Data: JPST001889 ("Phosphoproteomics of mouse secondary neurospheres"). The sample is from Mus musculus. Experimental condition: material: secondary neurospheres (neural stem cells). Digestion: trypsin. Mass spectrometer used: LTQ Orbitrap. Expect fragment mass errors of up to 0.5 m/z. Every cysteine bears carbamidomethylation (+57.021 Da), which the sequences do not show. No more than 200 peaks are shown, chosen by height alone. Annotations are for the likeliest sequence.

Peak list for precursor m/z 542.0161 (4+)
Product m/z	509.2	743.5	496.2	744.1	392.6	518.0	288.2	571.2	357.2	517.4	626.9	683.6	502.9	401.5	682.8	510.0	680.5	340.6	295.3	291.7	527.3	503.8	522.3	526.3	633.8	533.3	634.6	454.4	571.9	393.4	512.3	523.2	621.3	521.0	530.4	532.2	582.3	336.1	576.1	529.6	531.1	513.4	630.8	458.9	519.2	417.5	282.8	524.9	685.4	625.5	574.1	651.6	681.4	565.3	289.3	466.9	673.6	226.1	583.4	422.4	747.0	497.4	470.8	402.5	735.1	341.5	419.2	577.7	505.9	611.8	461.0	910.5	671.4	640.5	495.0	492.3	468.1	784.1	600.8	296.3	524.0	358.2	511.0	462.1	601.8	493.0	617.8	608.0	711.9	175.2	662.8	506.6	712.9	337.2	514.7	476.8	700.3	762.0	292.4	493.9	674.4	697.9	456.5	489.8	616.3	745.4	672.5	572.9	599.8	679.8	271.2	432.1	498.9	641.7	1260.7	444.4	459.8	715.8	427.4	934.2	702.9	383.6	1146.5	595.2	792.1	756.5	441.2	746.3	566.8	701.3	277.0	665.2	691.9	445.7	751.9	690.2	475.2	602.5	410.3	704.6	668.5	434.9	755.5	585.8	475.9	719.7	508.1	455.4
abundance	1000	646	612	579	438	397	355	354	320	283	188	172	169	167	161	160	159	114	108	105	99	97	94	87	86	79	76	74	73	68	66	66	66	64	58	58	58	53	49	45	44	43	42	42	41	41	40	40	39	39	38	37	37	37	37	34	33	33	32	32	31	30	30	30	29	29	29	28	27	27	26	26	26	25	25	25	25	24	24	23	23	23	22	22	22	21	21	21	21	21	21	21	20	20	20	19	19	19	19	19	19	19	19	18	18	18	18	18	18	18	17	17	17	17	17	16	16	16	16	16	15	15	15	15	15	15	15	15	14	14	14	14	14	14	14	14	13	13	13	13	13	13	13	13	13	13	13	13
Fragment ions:
175.2,y1
401.5,y6(2+)
574.1,y9(2+)
743.5,y12(2+)
496.2,y12(3+)
571.2,y14(3+)
680.5,b5
625.5,b10(2+)
682.8,b11(2+)
747.0,b12(2+)
527.3,y4-H2O
357.2,b3-H3PO4
291.7,b5-H3PO4(2+)
633.8,b11-H3PO4(2+)
288.2,y2 or b2
626.9,y15(3+) or b15(3+)
518.0,prec-H3PO4(4+)
358.2,b3-H3PO4 13C
681.4,b5 13C
Peptide: RMS(ph)PKPELTEDQKQEIR
Certainty: confident
PTMs: phosphorylation on S3
Chemical formula: C87H150N27O33PS
Precursor mass error: +0.2 ppm
Matched intensity: 37%
Bond coverage: 7 of 16
Source protein: Centrin-2 (Cetn2, Q9R1K9)
Protein positions: 18-34
Organism: Mus musculus
Measured neutral mass: 2164.035 Da